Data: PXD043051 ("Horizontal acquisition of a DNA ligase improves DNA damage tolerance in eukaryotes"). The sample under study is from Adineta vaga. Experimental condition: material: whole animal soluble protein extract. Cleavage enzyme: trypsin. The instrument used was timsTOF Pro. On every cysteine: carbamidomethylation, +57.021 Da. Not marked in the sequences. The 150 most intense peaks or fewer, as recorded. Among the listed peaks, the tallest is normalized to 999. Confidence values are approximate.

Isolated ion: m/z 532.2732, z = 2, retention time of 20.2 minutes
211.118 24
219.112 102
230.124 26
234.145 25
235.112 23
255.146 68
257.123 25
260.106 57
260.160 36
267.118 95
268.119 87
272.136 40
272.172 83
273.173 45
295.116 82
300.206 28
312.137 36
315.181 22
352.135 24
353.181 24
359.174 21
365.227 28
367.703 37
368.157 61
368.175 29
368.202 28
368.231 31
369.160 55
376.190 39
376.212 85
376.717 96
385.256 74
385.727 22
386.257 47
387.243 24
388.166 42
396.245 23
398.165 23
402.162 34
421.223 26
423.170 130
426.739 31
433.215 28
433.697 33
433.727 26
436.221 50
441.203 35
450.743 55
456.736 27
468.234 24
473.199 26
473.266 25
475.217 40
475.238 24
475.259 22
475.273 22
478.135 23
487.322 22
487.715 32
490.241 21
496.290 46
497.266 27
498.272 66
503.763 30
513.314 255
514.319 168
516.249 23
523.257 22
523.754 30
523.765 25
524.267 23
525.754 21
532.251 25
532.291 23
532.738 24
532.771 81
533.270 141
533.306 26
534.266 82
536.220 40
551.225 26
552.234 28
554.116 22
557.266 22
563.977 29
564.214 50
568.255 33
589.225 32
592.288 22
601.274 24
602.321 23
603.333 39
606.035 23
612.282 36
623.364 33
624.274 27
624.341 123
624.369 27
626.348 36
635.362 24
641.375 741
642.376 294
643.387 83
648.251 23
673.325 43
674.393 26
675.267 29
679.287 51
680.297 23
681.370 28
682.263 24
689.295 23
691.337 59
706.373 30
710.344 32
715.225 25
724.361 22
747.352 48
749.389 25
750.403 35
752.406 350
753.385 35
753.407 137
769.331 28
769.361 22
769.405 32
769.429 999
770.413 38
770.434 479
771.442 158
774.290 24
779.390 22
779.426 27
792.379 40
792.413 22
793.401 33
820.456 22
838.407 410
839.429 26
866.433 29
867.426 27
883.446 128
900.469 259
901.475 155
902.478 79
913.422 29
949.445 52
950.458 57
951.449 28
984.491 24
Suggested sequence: YMQQQIPR, firm
Modified residues: none | Theoretical neutral mass: 1062.5280 Da | Precursor mass error: +3.6 ppm | Explained intensity: 54% | Bonds covered: 6 of 7 | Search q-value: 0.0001 | Observed mass: 1062.532 Da | Residues whose order the peaks leave open: P7-R8
Peaks accounted for: 255.146 [y2-17], 257.123 [internal-QQ], 260.106 [internal-MQ], 267.118 [a2], 272.172 [y2], 295.116 [b2], 368.231 [y3-17], 385.256 [y3], 388.166 [internal-MQQ], 423.170 [b3], 450.743 [y7^2], 496.290 [y4-17], 513.314 [y4], 514.319 [y4 13C], 523.257 [prec-18^2], 523.754 [prec-17^2], 551.225 [b4], 624.341 [y5-17], 641.375 [y5], 642.376 [y5 13C], 679.287 [b5], 752.406 [y6-17], 753.407 [y6-17 13C], 769.429 [y6], 770.434 [y6 13C], 771.442 [y6 13C2], 792.379 [b6], 883.446 [y7-17], 900.469 [y7], 901.475 [y7 13C], 902.478 [y7 13C2]